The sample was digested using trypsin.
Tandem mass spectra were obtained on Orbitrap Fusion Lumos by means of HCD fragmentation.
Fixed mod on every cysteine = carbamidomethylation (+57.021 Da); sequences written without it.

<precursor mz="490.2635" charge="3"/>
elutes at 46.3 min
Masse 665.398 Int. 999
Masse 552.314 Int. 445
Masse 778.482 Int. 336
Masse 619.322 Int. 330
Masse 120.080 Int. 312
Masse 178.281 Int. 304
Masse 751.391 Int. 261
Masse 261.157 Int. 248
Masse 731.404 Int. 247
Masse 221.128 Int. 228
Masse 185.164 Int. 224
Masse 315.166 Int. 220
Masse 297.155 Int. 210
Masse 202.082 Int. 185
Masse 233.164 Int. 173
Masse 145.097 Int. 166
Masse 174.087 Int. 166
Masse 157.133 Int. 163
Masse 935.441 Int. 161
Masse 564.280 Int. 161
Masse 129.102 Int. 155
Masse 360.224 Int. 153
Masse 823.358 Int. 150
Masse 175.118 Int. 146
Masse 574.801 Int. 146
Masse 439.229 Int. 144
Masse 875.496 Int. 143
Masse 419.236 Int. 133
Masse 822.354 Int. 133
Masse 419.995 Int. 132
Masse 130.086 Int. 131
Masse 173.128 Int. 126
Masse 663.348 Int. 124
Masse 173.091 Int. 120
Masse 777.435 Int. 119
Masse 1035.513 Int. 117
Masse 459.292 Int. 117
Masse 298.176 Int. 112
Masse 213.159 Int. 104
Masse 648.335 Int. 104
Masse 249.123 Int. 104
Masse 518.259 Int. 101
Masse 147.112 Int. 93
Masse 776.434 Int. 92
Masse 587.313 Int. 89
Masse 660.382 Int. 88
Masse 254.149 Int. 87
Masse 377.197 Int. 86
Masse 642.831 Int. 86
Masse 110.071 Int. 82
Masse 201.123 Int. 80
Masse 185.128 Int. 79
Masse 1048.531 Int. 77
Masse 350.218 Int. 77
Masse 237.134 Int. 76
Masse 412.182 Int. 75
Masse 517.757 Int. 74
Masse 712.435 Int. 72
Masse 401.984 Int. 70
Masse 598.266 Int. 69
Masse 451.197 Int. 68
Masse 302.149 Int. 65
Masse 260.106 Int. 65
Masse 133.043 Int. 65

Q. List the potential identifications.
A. ALVHLGCVCVVNK
Estimated probability: 0.99

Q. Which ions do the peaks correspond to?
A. {"110.071": "imm(H)", "129.102": "y1-H2O", "130.086": "y1-NH3", "133.043": "imm(C(cam))", "147.112": "y1", "157.133": "a2", "185.128": "b2", "261.157": "y2", "360.224": "y3", "459.292": "y4", "619.322": "y5", "642.831": "y11++", "751.391": "b7", "935.441": "y8", "1048.531": "y9"}

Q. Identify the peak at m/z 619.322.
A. m/z 619.322 corresponds to y5, i.e. the last 5 residues (CVVNK), charge 1+.

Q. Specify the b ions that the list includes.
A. b2 and b7.